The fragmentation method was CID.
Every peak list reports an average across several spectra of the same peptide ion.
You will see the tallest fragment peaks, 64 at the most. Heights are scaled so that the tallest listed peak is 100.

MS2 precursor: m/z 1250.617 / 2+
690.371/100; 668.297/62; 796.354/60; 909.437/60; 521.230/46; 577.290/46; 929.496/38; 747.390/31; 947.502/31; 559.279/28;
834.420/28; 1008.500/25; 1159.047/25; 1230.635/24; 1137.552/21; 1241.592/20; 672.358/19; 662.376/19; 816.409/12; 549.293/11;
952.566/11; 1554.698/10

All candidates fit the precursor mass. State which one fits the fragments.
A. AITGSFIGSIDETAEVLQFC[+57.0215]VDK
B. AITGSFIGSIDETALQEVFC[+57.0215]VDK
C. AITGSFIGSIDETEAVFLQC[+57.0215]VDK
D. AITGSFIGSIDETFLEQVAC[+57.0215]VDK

Candidate A. A count of matched b and y ions gives 11 for A, 8 for B, 8 for C and 6 for D.

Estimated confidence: 0.99
Peaks accounted for: 521.23 -> y4; 549.29 -> a6; 559.28 -> b6-H2O; 577.29 -> b6; 662.38 -> a7; 668.30 -> y5; 672.36 -> b7-H2O; 690.37 -> b7; 747.39 -> b8; 796.35 -> y6; 816.41 -> b9-H2O; 834.42 -> b9; 909.44 -> y7; 929.50 -> b10-H2O; 947.50 -> b10; 1008.50 -> y8; 1137.55 -> y9; 1241.59 -> p-H2O++